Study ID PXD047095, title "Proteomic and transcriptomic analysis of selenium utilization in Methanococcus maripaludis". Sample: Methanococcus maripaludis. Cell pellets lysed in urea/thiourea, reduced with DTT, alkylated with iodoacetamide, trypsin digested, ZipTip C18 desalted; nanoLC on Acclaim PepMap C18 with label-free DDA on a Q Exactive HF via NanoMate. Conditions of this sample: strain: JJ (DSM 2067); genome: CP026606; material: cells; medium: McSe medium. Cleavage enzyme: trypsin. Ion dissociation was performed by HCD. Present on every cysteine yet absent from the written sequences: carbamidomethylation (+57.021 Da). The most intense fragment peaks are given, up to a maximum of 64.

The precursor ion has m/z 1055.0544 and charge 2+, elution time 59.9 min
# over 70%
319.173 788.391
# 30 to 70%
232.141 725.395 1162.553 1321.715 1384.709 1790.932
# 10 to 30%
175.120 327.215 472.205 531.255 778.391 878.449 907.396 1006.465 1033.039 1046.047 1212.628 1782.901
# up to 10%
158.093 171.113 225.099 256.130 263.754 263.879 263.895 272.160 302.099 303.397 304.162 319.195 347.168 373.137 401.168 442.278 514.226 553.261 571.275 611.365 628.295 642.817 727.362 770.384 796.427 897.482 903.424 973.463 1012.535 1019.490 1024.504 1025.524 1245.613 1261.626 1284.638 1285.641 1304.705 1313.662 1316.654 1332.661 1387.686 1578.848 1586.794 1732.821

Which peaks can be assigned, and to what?
m/z 175.120: y1 +R
m/z 319.173: y3 +GS
m/z 531.255: y5 +PD
m/z 788.391: y8 +GSL
m/z 903.424: y9 +D
m/z 1212.628: y12 +PIV
m/z 1313.662: y13 +T
m/z 1384.709: y14 +A
m/z 1782.901: y18
m/z 171.113: b2 +IG
m/z 327.215: b3 +R
m/z 725.395: b7
m/z 796.427: b8 +A
m/z 897.482: b9 +T
m/z 1321.715: b13
m/z 1578.848: b16 +GSL
m/z 1790.932: b18 +PD
m/z 158.093: y1-17
m/z 514.226: y5-17
m/z 770.384: y8-18
m/z 1046.047: p-18^2+
m/z 571.275: internal PVSDAT

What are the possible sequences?
IGRPVSDATPIVDGSLPDGSR - 0.99

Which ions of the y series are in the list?
y1, y3, y5, y8, y9, y12, y13, y14 and y18.

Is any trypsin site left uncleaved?
Zero missed sites.

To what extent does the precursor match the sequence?
The theoretical m/z is 1055.0504, which gives an error of +3.8 ppm.

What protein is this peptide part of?
Flagellar protein FlaI (HNP86_000052, A0A7J9NRD8), residues 221 to 241 (other genes whose proteins hold it: 8).